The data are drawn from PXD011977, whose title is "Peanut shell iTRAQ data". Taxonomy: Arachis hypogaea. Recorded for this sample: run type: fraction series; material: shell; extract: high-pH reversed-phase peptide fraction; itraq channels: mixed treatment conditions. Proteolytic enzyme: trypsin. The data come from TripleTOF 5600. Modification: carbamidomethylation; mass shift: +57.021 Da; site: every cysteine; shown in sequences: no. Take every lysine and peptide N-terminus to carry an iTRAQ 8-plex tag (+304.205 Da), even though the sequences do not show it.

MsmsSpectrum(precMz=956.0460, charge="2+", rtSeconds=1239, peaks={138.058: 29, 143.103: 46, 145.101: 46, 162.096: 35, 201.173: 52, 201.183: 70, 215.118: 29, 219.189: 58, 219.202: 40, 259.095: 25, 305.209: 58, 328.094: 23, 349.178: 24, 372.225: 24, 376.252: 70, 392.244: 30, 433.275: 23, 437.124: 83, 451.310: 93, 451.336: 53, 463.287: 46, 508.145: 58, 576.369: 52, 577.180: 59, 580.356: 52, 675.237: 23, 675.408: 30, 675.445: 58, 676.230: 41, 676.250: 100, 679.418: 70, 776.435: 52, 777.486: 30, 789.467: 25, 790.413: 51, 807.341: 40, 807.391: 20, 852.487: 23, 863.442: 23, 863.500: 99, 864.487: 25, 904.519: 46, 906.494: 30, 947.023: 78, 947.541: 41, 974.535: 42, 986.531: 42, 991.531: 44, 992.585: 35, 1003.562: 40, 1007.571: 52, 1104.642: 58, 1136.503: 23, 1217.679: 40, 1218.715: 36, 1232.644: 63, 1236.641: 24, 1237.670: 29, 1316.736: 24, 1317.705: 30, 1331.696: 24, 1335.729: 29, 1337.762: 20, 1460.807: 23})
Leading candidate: ASLVNDVNDVEK
Confidence: 0.99
Chemical formula: C68[13C]14H139N21[15N]2O28
Calculated monoisotopic mass: 1910.0570 Da
Precursor mass error: +10.7 ppm
Intensity explained: 36%
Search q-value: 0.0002
Stretches of unproven order: N8-D9
Assignments: y1 451.310, y2 580.356, y3 679.418, y6 1007.571, y8 1236.641, y9 1335.729, b1 376.252, b2 463.287, b3 576.369, b4 675.445, b5 789.467, b6 904.519, b7 1003.562, b9 1232.644, b10 1331.696, y4-H2O 776.435, y9-H2O 1317.705, b7-NH3 986.531, precursor-H2O(2+) 947.023, precursor-NH3(2+) 947.541